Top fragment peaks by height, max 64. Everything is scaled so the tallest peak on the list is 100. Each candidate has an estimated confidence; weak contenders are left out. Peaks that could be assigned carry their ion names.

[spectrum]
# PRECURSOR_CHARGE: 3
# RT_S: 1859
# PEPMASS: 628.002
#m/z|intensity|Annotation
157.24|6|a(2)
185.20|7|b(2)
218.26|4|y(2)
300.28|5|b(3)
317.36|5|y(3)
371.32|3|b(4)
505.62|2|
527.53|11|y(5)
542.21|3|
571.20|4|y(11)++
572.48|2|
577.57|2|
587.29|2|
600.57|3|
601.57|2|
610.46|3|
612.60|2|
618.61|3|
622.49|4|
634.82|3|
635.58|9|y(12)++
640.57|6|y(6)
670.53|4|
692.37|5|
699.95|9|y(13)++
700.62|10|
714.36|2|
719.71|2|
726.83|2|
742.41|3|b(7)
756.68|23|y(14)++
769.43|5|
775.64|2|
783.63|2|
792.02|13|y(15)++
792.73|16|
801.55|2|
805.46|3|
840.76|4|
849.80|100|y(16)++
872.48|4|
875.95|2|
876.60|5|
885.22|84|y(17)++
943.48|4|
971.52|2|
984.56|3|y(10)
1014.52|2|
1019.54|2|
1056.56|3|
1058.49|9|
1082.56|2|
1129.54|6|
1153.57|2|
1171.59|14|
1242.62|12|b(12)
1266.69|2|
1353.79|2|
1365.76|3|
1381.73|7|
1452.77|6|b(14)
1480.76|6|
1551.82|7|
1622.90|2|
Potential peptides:
* IADALEERGGDDIPIVAK: near certain
Calculated monoisotopic mass: 1880.9844 Da | Share of listed intensity explained: 64% | Residues whose order the peaks leave open: G9-D12, A17-K18

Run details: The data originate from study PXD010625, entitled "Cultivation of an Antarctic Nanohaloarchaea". Sample details: run type: fraction series; organism: Candidatus Nanohaloarchaeum antarcticus with Halorubrum lacusprofundi (enrichment co-culture); material: cells (whole cell protein extract); extract: SDS-PAGE gel slice, in-gel trypsin digest; fraction: gel slice 52-95 kDa. Digest: trypsin. Tandem mass spectra were obtained on Orbitrap Fusion Lumos. Expect fragment mass errors of up to 0.5 m/z.